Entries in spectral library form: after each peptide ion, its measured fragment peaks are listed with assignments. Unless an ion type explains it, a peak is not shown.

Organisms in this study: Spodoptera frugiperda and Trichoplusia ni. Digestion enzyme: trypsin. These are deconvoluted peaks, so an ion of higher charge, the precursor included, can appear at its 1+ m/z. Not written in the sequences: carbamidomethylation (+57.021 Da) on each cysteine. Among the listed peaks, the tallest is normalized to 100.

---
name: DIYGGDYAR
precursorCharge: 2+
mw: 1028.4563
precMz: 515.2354
mz_values: [136.076,173.056,175.119,201.124,221.092,229.118,392.191,393.139,401.176,409.219,506.228,524.246,581.268,621.259,638.290,784.322,801.354]
intensity_values: [38,6,6,82,4,11,2,2,6,18,1,1,17,1,75,2,100]
annotation: ["imm. Y","int GD","y_1","a_2","int YG","b_2","y_3-NH3","int YGGD","y_7++","y_3","b_5","y_4","y_5","b_6","y_6","b_7","y_7"]
P(correct): 99%

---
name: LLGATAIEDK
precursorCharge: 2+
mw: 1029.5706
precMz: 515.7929
mz_values: [129.102,130.086,147.112,171.112,185.129,199.181,227.175,262.140,284.197,301.151,373.171,391.182,504.268,575.304,676.351,747.388,786.404,804.411,917.497]
intensity_values: [5,1,4,1,1,49,13,2,5,6,6,5,4,6,11,4,2,100,21]
annotation: ["y_1-H2O","y_1-NH3","y_1","int LG","int AI","a_2","b_2","y_2","b_3","int GATA","y_3-H2O","y_3","y_4","y_5","y_6","y_7","y_8-H2O","y_8","y_9"]
P(correct): 99%